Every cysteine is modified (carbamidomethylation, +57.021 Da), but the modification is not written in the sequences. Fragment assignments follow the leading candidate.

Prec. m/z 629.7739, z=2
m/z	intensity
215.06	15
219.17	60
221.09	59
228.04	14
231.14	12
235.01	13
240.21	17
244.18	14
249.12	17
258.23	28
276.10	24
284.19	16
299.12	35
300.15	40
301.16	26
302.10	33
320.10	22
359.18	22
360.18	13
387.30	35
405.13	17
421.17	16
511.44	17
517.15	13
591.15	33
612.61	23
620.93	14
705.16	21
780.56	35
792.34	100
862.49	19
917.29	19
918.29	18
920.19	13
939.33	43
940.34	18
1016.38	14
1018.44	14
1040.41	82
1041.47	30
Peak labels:
276.10	y2
405.13	y3
591.15	y4
705.16	y5
792.34	y6
939.33	y7
1040.41	y8
219.17	b2
320.10	b3
302.10	b3-H2O
620.93	precursor-H2O++
940.34	y7 isotope
1041.47	y8 isotope
Possible peptides:
#1 SMTFSNWEEK (confidence 99%)
Elemental formula: C55H79N13O19S
Calculated monoisotopic mass: 1257.5336 Da
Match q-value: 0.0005
Protein: Stage II sporulation protein B (spoIIB, P37575)
Measured neutral mass: 1257.533 Da
Residues whose order the peaks leave open: S1-M2, E9-K10

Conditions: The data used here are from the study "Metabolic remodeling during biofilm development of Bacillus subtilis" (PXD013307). Organism of origin: Bacillus subtilis subsp. subtilis NCIB 3610 = ATCC 6051 = DSM 10. Experimental condition: strain: NCIB 3610; material: pellicle biofilm cells; time: 32 h. Proteins were subjected to digestion with trypsin. MS2 fragmentation method: HCD. Low-resolution MS/MS; allow 0.5 m/z on fragment masses.